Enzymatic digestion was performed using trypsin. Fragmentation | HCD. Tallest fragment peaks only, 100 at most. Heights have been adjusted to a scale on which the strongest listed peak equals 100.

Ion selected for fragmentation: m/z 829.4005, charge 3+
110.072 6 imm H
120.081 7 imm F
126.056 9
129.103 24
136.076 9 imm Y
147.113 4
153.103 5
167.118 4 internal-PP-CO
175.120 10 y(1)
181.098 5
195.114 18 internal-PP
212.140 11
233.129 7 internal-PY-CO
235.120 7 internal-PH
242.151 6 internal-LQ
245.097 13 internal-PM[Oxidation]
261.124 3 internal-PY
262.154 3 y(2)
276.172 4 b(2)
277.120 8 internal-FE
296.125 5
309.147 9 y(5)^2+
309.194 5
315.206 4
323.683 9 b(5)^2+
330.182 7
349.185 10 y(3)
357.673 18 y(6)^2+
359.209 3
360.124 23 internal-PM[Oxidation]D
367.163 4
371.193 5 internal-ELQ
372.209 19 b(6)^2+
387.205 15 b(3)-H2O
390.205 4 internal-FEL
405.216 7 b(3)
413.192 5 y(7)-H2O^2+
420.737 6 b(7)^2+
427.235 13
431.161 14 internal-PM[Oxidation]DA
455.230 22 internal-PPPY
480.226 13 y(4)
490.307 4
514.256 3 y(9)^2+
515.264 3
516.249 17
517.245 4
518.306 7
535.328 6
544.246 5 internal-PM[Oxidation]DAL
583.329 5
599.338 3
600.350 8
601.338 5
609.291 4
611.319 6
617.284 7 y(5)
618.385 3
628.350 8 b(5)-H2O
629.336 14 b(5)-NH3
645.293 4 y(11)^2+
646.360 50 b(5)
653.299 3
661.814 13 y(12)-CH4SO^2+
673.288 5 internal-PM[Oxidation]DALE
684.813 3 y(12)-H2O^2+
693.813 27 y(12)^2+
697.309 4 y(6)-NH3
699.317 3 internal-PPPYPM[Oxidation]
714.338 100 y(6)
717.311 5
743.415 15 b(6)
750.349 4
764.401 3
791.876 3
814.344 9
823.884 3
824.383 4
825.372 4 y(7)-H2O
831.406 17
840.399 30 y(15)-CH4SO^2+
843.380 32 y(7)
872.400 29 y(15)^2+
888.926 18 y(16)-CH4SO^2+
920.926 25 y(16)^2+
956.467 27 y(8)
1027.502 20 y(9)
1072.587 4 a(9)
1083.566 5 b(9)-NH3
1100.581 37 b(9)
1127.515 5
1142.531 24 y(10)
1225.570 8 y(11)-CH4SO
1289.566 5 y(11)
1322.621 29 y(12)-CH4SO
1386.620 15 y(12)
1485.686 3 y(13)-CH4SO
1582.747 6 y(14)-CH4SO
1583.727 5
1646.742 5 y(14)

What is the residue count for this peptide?
21 residues in total.

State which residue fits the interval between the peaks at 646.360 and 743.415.
Here the gap is 97.055, a match for proline (P) with its residue mass of 97.053.

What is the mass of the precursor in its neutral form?
2485.180 Da. Working: subtract the proton mass 1.00728 from the m/z, then multiply by 3.

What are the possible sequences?
KFELQPPPYPM[Oxidation]DALEPHMSSR
Confidence: high
Not ruled out: none found

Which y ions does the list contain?
y1, y2, y3, y4, y5, y6, y7, y8, y9, y10, y11, y12, y14, y15 and y16.